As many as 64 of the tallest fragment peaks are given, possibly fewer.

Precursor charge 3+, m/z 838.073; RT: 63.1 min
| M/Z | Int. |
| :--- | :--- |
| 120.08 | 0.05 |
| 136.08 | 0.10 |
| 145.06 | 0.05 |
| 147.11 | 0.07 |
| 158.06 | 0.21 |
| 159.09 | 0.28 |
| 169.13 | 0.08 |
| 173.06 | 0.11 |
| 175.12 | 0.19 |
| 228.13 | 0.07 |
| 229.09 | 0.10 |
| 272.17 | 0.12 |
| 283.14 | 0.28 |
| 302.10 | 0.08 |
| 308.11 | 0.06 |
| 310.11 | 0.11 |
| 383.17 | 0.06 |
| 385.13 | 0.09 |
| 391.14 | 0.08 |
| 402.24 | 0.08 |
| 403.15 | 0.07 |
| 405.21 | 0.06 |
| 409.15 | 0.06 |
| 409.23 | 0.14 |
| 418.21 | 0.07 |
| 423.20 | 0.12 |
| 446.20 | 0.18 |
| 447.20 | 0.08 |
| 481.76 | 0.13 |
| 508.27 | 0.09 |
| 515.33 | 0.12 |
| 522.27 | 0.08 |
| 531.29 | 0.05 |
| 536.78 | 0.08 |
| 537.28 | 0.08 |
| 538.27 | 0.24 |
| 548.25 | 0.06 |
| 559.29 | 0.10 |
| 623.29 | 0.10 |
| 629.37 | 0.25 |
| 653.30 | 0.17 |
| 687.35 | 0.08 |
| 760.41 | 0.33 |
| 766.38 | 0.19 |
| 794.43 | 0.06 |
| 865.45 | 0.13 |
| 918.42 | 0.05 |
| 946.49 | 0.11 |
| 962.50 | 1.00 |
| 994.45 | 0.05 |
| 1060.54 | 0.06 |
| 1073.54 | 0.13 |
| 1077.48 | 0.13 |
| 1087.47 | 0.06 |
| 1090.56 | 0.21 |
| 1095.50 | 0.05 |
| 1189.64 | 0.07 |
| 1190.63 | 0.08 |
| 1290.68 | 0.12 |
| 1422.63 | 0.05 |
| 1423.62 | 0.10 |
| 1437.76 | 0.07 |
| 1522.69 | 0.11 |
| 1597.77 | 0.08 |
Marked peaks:
- 175.12: y1 +R
- 272.17: y2 +P
- 409.23: y3 +H
- 538.27: y4 +E
- 653.30: y5 +D
- 766.38: y6 +L
- 865.45: y7 +V
- 962.50: y8 +P
- 481.76: y8++
- 1090.56: y9 +Q
- 1189.64: y10 +V
- 1290.68: y11 +T
- 1437.76: y12 +F
- 1597.77: y13 +C(cam)
- 158.06: b1 +(carb)-N
- 229.09: b2 +A
- 383.17: b4 +PG
- 1073.54: y9-NH3
- 536.78: y9-H2O++
- 537.28: y9-NH3++
- 228.13: internal-VQ
- 283.14: internal-PGQ
- 308.11: internal-C(cam)F
- 391.14: internal-C(cam)FT-H2O
- 405.21: internal-QYI
- 409.15: internal-C(cam)FT
- 446.20: internal-PGQY
- 559.29: internal-PGQYI
- 687.35: internal-PGQYIQ
- 120.08: Imm-F
- 136.08: Imm-Y
- 1190.63: y10 isotope
Rank 1: (carb)-NAPGQYIQC(cam)FTVQPVLDEHPR
How sure: confident
Elemental formula: C110H166N32O34S
Monoisotopic mass: 2511.1965 Da
Protein match: Dedicator of cytokinesis protein 2 (DOCK2, Q92608)
Location: 1400-1420
Organism: Homo sapiens
Neutral mass: 2511.197 Da

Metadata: The sample originates from Homo sapiens. The sample: clinical group: histologically normal; time: adult; material: CD4+ T cells; extract: basic reversed-phase peptide fractionation; method: basic reversed-phase fractionation, LTQ Orbitrap Elite; fraction: 22. Digestion of the proteins employed trypsin. Method used for fragmentation: HCD.